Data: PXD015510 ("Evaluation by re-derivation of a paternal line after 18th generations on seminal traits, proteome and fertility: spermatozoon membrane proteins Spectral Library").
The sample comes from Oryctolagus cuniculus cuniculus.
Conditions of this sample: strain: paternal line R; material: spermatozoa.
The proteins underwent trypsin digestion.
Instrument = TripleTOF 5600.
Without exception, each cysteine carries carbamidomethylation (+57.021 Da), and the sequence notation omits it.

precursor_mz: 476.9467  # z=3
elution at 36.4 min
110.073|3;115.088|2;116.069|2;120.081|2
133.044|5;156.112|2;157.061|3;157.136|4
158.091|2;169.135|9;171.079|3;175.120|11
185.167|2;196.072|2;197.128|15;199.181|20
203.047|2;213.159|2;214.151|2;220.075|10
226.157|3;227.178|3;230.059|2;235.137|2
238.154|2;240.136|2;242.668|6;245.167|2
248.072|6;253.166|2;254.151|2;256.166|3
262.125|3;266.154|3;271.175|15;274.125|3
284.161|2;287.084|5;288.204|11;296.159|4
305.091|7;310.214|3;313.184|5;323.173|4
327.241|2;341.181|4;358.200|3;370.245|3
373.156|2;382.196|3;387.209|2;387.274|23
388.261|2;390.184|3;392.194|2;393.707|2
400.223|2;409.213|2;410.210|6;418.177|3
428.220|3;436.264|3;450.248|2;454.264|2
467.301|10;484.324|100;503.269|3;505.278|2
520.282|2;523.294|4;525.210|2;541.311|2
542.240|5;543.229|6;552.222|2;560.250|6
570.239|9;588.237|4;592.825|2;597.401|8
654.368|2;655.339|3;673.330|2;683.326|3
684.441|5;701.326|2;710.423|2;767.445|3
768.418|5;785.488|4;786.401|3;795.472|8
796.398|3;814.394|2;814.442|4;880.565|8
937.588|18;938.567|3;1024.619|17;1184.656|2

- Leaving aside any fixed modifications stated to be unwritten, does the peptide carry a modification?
  Modifications to report: none.

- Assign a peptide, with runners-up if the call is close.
  * LICSGLTSIPVIR, very strong, 99%

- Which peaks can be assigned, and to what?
  imm. C(cam) 133.04, y1-NH3 158.09, internal PV-CO 169.14, y1 175.12, internal VI-CO 185.17, internal PV 197.13, a2 199.18, internal VI 213.16, internal CS-CO 220.08, b2 227.18, internal CS-H2O 230.06, y4++ 242.67, internal CS 248.07, y2-NH3 271.18, internal IC 274.13, internal CSG-H2O 287.08, y2 288.20, internal CSG 305.09, internal IPV 310.21, y3-NH3 370.25, b3 387.21, y3 387.27, internal ICSG 418.18, y4-NH3 467.30, y4 484.32, y11-H2O++ 592.83, y5 597.40, y6 684.44, y7 785.49, y8-H2O 880.57, y9-H2O 937.59, y9-NH3 938.57, y10-H2O 1024.62, y11-H2O 1184.66

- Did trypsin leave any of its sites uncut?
  Missed cleavages: none.

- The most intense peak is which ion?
  The peak at m/z 484.324 is assigned to y4, which represents the last 4 residues (PVIR), charge 1+.

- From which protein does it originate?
  Uncharacterized protein (A0A5F9DJ92), residues 600 to 612.